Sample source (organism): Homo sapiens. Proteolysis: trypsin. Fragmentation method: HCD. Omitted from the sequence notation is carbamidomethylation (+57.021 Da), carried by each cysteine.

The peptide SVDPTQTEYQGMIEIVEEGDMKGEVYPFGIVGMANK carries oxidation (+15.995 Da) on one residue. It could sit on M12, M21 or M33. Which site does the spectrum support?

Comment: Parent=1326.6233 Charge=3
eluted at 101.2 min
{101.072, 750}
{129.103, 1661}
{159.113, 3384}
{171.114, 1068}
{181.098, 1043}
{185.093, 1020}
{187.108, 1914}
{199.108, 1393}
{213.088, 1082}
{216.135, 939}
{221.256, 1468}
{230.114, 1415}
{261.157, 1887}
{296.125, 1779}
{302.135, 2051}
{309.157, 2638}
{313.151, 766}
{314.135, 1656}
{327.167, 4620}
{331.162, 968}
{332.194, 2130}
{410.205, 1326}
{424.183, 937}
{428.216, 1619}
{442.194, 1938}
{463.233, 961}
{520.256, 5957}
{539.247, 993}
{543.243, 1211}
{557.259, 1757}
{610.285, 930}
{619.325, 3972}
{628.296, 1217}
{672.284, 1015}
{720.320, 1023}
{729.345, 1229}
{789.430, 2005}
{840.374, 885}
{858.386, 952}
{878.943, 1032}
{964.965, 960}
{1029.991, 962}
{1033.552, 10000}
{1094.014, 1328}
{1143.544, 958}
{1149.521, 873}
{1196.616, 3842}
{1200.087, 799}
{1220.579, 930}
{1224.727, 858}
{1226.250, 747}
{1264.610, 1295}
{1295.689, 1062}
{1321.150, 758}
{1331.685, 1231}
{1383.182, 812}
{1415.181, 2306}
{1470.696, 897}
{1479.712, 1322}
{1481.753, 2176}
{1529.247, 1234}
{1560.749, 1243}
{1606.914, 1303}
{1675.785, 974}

Judged by y16++ at 878.943, y20++ at 1094.014 and y23++ at 1264.610, the fit is to M21 and not to M12. ion(s): y5 at 520.256, y6 at 619.325 and y10 at 1033.552 | fits: M21 | does not fit: M33. Site = M21; peptide = SVDPTQTEYQGMIEIVEEGDM[Oxidation]KGEVYPFGIVGMANK.

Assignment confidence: 0.99
Peak identities: 101.072 (Imm-Q) | 129.103 (y1-H2O) | 159.113 (a2) | 171.114 (GI internal) | 181.098 (PT-H2O internal) | 185.093 (DP-CO internal) | 187.108 (b2) | 199.108 (PT internal) | 213.088 (DP internal) | 230.114 (TQ internal) | 261.157 (y2) | 296.125 (DPT-H2O internal) | 302.135 (b3) | 309.157 (PTQ-H2O internal) | 313.151 (TQT-H2O internal) | 314.135 (DPT internal) | 327.167 (PTQ internal) | 331.162 (TQT internal) | 332.194 (y3) | 428.216 (PTQT internal) | 442.194 (DPTQ internal) | 463.233 (y4) | 520.256 (y5) | 557.259 (PTQTE internal) | 610.285 (b6-H2O) | 619.325 (y6) | 628.296 (b6) | 720.320 (PTQTEY internal) | 729.345 (b7) | 789.430 (y8) | 840.374 (b8-H2O) | 858.386 (b8) | 878.943 (y16++) | 964.965 (y18++) | 1033.552 (y10) | 1094.014 (y20++) | 1143.544 (y21++) | 1196.616 (y11) | 1200.087 (y22++) | 1226.250 (y33+++) | 1264.610 (y23++) | 1295.689 (y12) | 1321.150 (y24++) | 1383.182 (y26-CH4SO++) | 1415.181 (y26++) | 1470.696 (y27-NH3++) | 1481.753 (y14) | 1560.749 (y28++) | 1675.785 (y30++)